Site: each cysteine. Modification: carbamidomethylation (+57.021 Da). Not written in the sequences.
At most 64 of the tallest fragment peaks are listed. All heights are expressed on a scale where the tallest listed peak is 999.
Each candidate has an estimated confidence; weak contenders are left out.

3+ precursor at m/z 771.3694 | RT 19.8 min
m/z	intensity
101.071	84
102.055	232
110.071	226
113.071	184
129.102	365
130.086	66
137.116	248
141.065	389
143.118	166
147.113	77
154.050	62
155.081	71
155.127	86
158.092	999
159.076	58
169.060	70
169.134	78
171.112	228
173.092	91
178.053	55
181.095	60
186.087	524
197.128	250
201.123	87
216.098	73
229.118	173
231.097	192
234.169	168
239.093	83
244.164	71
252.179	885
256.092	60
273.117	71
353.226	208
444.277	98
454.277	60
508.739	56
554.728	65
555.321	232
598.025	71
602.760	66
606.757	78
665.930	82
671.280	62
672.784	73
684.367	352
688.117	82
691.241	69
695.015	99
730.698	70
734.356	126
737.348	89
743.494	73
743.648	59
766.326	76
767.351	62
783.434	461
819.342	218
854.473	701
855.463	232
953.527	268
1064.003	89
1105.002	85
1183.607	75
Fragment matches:
155.127  y1 +K[Label:13C(6)15N(2)]
252.179  y2 +P
353.226  y3 +T
454.277  y4 +T
555.321  y5 +T
684.367  y6 +E
783.434  y7 +V
854.473  y8 +A
953.527  y9 +V
1183.607  y11 +TE
1064.003  y20 2+
186.087  b2 +NA
273.117  b3 +S
137.116  y1-H2O
234.169  y2-H2O
169.060  b2-NH3
256.092  b3-NH3
606.757  b12-H2O 2+
671.280  b13-H2O 2+
158.092  a2
141.065  AS-H2O internal
143.118  VA-CO internal
155.081  TA-H2O internal
159.076  AS internal
171.112  VA internal
173.092  TA internal
201.123  EV-CO internal
216.098  NT internal
229.118  EV internal
231.097  TE internal
101.071  Q immonium
102.055  E immonium
110.071  H immonium
First choice: NASM[Oxidation]NTQHGTATEVAVETTTPK[Label:13C(6)15N(2)] (very likely)
Modified residues: oxidation on M4 and a heavy SILAC label on K22
Monoisotopic mass: 2311.0842 Da
Mass error: +1.0 ppm
Intensity explained: 71%
Backbone bonds with an ion: 12 of 21
Protein: Tyrosine-protein kinase BAZ1B (BAZ1B, Q9UIG0)
Protein positions: 964-985
Taxon: Homo sapiens
Measured neutral mass: 2311.086 Da

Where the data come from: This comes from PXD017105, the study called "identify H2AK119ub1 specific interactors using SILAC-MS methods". The material is from Homo sapiens. Conditions of this sample: strain: HEK293T; material: nuclear extract pull-down; extract: mononucleosome pull-down, in-gel digest; bait: H2AK119ub1 mononucleosome and unmodified H2A mononucleosome mixed. Digestion protease: trypsin. Fragmentation: HCD; instrument: Q Exactive.